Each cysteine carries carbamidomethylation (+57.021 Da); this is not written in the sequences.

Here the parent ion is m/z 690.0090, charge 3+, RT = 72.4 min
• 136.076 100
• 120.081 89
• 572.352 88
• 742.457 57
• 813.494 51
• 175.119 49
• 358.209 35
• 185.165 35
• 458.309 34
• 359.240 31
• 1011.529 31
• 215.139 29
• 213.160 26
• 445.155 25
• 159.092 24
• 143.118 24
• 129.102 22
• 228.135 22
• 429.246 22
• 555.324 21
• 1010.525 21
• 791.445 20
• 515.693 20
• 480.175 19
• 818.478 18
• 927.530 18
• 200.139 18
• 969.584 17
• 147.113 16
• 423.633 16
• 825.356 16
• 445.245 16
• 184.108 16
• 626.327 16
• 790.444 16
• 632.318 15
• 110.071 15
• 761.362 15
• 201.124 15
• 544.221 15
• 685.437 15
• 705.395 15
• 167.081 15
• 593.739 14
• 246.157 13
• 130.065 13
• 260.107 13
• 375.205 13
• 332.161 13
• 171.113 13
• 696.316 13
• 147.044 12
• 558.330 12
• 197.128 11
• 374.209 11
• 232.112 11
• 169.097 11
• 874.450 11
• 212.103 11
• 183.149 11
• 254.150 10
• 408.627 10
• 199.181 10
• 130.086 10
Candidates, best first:
1. VLFEGLSPSEALENLM(ox)M(ox)R - toss-up, 60%
2. something unlisted - toss-up, 40%
Neutral mass: 2067.005 Da
What each peak is: y_1 = 175.119, y_5 = 696.316, y_6 = 825.356, b_2 = 213.160, y_5-CH4SO = 632.318, y_6-CH4SO = 761.362, y_7-CH4SO = 874.450, a_2 = 185.165, immonium F = 120.081

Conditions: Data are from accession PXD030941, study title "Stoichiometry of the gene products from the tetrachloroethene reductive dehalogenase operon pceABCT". In terms of species, the sample is from Dehalobacter restrictus. Proteolytic enzyme: trypsin. Which instrument and fragmentation? Orbitrap Exploris 480 and HCD.